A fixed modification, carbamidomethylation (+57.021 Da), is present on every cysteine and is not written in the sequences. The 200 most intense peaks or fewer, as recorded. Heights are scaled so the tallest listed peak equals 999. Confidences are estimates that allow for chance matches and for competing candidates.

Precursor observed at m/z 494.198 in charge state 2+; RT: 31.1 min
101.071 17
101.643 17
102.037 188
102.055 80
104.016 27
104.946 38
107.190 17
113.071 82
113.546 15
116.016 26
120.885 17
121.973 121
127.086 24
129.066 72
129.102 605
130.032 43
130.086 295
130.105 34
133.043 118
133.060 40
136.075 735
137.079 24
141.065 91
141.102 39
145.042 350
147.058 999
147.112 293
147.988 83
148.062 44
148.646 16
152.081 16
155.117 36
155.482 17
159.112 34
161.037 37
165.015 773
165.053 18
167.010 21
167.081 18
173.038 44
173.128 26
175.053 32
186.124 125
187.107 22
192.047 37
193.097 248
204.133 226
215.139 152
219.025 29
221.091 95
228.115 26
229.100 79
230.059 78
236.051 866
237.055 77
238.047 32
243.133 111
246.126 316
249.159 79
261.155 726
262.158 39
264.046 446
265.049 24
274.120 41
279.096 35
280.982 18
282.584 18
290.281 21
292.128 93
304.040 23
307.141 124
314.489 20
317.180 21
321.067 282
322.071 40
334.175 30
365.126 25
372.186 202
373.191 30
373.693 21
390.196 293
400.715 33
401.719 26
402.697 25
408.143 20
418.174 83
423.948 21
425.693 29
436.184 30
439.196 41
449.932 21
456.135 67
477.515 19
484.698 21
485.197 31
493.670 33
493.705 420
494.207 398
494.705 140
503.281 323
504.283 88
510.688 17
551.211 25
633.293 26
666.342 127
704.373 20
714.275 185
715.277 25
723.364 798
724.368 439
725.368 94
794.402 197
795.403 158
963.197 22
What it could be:
1. CLYDECK	98%
Mods: only the fixed ones | Monoisotopic mass: 986.3838 Da | Share of listed intensity explained: 21%
Peak labels: {"147.11": "y1", "307.14": "y2", "436.18": "y3", "551.21": "y4", "714.28": "y5", "274.12": "b2", "129.10": "y1-H2O", "130.09": "y1-NH3", "418.17": "y3-H2O", "133.04": "a1", "246.13": "a2", "485.20": "precursor-H2O(2+)", "102.06": "E immonium", "136.08": "Y immonium", "130.11": "y1-H2O M+1", "137.08": "Y immonium M+1", "715.28": "y5 M+1"}

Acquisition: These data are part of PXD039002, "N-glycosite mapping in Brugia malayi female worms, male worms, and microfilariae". This one is from Brugia malayi. Experimental condition: material: whole worms; time: adult female; treatment: PNGase F deglycosylation in 18O water; extract: total tryptic peptides (no enrichment). Enzyme: trypsin. Fragmentation: HCD; instrument: Q Exactive.